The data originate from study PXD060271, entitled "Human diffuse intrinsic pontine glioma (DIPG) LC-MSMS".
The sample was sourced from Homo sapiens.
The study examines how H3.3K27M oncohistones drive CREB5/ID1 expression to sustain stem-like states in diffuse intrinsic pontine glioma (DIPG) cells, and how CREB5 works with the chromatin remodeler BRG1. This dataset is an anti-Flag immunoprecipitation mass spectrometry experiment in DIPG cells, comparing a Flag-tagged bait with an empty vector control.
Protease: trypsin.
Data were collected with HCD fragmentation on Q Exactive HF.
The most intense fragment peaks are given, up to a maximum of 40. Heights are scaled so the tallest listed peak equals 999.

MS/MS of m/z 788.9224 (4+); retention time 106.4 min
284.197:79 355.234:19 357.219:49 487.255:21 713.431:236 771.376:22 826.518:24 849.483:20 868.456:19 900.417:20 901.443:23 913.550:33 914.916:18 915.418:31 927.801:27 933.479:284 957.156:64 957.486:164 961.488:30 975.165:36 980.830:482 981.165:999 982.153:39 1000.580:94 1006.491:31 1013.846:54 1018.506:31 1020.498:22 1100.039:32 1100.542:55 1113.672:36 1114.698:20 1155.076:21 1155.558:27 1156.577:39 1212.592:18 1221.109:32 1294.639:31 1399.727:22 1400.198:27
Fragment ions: b_3 at 284.197 | b_4 at 355.234 | y_6^2 at 357.219 | internal PLFE at 487.255 | y_6 at 713.431 | y_7 at 826.518 | y_16^2 at 849.483 | y_8 at 913.550 | y_9 at 1000.580 | y_19^2 at 1018.506 | y_20^2 at 1100.039 | y_20^2+i at 1100.542 | y_10 at 1113.672 | y_21^2 at 1156.577 | y_22-NH3^2 at 1212.592 | y_22^2 at 1221.109 | y_23^2 at 1294.639 | y_25^2 at 1399.727
Assignment: LVAAPLFELYDNAPGYGPIISSLPQLLSR and a potassium ion in place of a proton (+37.956 Da), position not fixed by the fragments (40%)
Neutral mass: 3151.660 Da